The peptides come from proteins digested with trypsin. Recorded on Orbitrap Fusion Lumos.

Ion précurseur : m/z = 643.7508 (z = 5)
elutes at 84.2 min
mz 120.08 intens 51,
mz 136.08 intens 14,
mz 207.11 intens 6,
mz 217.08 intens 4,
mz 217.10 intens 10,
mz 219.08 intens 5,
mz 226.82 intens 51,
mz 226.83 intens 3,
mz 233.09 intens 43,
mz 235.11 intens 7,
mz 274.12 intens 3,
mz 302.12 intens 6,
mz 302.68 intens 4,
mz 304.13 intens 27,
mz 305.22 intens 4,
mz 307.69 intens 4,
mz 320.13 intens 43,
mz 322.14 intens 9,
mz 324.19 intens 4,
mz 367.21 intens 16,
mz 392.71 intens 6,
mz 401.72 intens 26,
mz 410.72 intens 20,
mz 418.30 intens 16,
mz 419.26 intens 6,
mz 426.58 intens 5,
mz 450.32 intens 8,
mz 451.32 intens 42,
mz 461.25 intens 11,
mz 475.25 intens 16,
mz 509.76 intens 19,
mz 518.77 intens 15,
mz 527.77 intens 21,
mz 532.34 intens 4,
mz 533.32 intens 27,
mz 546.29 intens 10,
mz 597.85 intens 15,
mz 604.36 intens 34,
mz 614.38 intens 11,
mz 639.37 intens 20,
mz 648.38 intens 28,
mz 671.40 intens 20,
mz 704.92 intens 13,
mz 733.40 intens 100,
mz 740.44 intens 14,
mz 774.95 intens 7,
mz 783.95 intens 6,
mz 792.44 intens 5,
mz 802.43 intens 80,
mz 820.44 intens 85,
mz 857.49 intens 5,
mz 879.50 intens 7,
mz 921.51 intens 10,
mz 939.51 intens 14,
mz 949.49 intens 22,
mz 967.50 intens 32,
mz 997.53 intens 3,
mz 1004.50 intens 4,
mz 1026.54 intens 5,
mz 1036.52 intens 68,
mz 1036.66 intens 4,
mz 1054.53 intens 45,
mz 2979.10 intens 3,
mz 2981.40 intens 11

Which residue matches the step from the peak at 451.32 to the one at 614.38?
The interval measures 163.06 and matches tyrosine (Y), residue mass 163.06.

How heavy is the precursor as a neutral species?
With 1.00728 as the proton mass, (m/z − 1.00728) × 5 = 3213.718 Da.

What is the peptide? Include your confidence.
* [+304.2071]-NLDDK[+304.2071]TIASFQQQLSDMGYK[+304.2071] (99%)

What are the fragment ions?
y1 at 451.32, y2 at 614.38, y2++ at 307.69, y3 at 671.40, y6 at 1004.50, b1 at 419.26, b2 at 532.34, b5++ at 597.85, b6++ at 648.38, b7++ at 704.92, b8++ at 740.44, b9++ at 783.95, b10++ at 857.49, b11++ at 921.51, b6-H2O++ at 639.37, b9-H2O++ at 774.95, F immonium at 120.08, Y immonium at 136.08, whole tag at 305.22

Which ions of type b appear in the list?
b1, b2, b5, b6, b7, b8, b9, b10 and b11.

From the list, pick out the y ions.
y1, y2, y3 and y6.